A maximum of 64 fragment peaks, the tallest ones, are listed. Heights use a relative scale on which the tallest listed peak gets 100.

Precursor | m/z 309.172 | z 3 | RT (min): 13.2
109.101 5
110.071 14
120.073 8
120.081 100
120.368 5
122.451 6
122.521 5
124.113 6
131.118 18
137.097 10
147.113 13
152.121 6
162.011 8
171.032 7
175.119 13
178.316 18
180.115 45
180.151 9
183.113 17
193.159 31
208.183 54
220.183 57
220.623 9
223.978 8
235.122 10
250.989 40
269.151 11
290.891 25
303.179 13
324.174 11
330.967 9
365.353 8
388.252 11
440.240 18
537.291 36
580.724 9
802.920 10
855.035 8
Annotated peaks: 175.119 is y1 | 303.179 is y2 | 440.240 is y3 | 220.623 is y3(2+) | 537.291 is y4 | 269.151 is y4(2+) | 110.071 is immonium H | 120.081 is immonium F
Best hit: FLQPHQR
Confidence in the match: very likely, 95%
Other possibilities: none close
Modifications: none
Chemical formula: C42H64N14O10
Matched intensity: 31%
Protein match: Protein SDA1 homolog (SDAD1, Q9NVU7)
Position in protein: 342-348
Protein's organism: Homo sapiens
Observed mass: 924.494 Da
Stretches of unproven order: F1-Q3

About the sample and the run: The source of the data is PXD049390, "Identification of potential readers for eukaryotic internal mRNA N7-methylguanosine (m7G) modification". The sample was taken from Homo sapiens. Streptavidin bead pull-downs eluted in LDS buffer, short SDS-PAGE cut into 10 bands, in-gel trypsin digestion; nanoLC-MS/MS (NanoAcquity, Luna C18) on Orbitrap Fusion Lumos, data-dependent acquisition. Experimental condition: strain: HepG2; material: cell lysate; extract: biotinylated RNA probe streptavidin pull-down; fraction: gel band 04. Digestion was done with trypsin. The instrument in this experiment was Orbitrap Fusion Lumos.